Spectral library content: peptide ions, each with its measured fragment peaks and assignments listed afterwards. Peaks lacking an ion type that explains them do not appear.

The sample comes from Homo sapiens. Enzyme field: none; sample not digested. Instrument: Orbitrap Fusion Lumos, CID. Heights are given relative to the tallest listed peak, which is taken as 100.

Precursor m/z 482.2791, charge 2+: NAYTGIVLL
245.186[25] (y2)
344.254[74] (y3)
349.150[4] (b3)
603.281[2] (b6-NH3)
615.408[7] (y6)
620.303[100] (b6)
701.362[2] (b7-H2O)
702.351[5] (b7-NH3)
719.372[50] (b7)
778.473[4] (y7)
814.445[5] (b8-H2O)
815.431[11] (b8-NH3)
832.456[72] (b8)
Certainty: high, 99%